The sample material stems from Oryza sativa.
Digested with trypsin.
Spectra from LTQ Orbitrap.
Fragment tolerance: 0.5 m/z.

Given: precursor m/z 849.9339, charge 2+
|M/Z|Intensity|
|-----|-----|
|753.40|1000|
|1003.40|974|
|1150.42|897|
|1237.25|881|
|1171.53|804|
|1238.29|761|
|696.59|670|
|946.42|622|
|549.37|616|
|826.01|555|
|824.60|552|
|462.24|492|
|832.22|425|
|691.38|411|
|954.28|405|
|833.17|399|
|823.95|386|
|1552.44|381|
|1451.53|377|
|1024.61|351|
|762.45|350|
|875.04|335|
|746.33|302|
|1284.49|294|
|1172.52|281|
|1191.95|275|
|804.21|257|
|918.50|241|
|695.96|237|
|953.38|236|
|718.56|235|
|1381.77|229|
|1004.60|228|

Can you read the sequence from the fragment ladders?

The uncharged mass of the precursor at m/z 849.9339 (2+) is 1697.853 Da.

Reading the y ions from the C-terminus, with water plus a proton (19.018) as the start:
y 462.24: +443.22 = a gap, left open
y 549.37: +87.13 = S
y 695.96: +146.59 = F
y 753.40: +57.44 = G
y 824.60: +71.20 = A
y 953.38: +128.78 = E
y 1024.61: +71.23 = A
y 1171.53: +146.92 = F
y 1284.49: +112.96 = L/I
From the final y ion to the full peptide (MH+): 414.37 = a gap, left open

Reading the b ions from the N-terminus, with a proton (1.007) as the start:
b 746.33: +745.32 = a gap, left open
b 946.42: +200.09 = a gap that could be A + E, or L/I + S, or T + V
b 1003.40: +56.98 = G
b 1150.42: +147.02 = F
b 1451.53: +301.11 = a gap that could be D + W
b 1552.44: +100.91 = T
Subtract the last b ion from the whole peptide (MH+, less water): 128.41 = K/Q

b 1451.53 plus y 462.24 differs from the neutral mass plus two protons by 213.90 = a gap that could be D + V, or L/I + T

Combined: (414.37 Da)LFAEAGFS(213.90 Da)T(K/Q). These steps give only the mass of each gap. Any L could be I.

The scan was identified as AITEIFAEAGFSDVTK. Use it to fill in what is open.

Gap 414.37 -> AITE (414.211)
Gap 213.90 -> DV (214.095)
The peptide's calculated mass is 1697.851 Da.

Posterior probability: 99%
Ions assigned: y4 at 462.24; y5 at 549.37; y6 at 695.96; y7 at 753.40; y8 at 824.60; y9 at 953.38; y10 at 1024.61; y11 at 1171.53; y12 at 1284.49; b7 at 746.33; b9 at 946.42; b10 at 1003.40; b11 at 1150.42; b14 at 1451.53; b15 at 1552.44; a7 at 718.56; a9 at 918.50; y11 M+1 at 1172.52